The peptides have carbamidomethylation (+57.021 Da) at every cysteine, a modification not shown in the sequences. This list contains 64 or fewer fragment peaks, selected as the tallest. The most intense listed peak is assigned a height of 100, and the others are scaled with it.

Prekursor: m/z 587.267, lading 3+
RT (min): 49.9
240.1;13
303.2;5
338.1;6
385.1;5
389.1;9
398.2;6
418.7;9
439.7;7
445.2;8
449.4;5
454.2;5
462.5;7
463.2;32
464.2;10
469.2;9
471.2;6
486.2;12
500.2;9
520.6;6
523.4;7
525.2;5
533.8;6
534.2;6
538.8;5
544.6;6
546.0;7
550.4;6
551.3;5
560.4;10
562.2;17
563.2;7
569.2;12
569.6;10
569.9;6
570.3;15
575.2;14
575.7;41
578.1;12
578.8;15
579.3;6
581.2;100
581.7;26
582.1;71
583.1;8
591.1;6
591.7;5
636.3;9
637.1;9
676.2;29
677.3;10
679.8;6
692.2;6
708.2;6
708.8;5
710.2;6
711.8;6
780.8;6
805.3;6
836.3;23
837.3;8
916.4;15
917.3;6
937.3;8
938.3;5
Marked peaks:
mz,ion
303.2,y2 +QR
463.2,y3 +C
562.2,y4 +V
676.2,y5 +N
836.3,y6 +C
418.7,y6^2
937.3,y7 +T
469.2,y7^2
711.8,y11^2
338.1,b3 +EAH
710.2,b6 +KED
578.1,b5-17
692.2,b6-18
581.2,p-18^3
464.2,y3+i
563.2,y4+i
677.3,y5+i
837.3,y6+i
938.3,y7+i
Plausible peptides:
- EAHKEDITCNVCQR [99%]
PTMs: only the fixed ones | Molecular formula: C69H114N24O26S2 | Matched intensity: 40% | Backbone bonds with an ion: 8 of 13 | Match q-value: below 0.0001 | Protein match: Transcription factor IIIA (Gtf3a, Q8VHT7) | Location: 209-222 | Organism: Mus musculus | Measured neutral mass: 1758.779 Da

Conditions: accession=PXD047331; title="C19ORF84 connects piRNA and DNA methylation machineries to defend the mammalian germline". Derived from Mus musculus. The digest was prepared with trypsin. MS/MS on Orbitrap Fusion Lumos, fragmentation by HCD. Fragment m/z values are accurate only to about 0.5.